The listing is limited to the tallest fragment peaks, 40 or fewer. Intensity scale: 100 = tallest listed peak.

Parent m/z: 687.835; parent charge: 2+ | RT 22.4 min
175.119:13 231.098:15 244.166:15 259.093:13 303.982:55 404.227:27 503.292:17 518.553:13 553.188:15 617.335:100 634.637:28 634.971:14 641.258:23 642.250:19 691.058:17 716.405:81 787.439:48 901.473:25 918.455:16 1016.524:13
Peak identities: 175.119 (y1); 404.227 (y3); 503.292 (y4); 617.335 (y5); 716.405 (y6); 787.439 (y7); 901.473 (y8); 259.093 (b2); 641.258 (b6-H2O); 231.098 (a2)
Top candidate: EETNNAVNVQTR [confident]
Mods: none
Share of listed intensity explained: 64%
Backbone bonds with an ion: 8 of 11
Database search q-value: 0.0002
Protein's organism: Bos taurus

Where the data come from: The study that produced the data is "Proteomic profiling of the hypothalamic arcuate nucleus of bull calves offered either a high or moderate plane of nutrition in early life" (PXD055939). The origin of the sample is Bos taurus. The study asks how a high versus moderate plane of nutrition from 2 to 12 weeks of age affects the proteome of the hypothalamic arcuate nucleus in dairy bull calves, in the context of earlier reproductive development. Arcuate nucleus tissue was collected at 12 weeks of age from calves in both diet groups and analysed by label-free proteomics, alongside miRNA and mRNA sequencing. Recorded for this sample: material: hypothalamic arcuate nucleus. Proteolysis was carried out with trypsin. MS2 spectra: HCD, acquired on Q Exactive HF.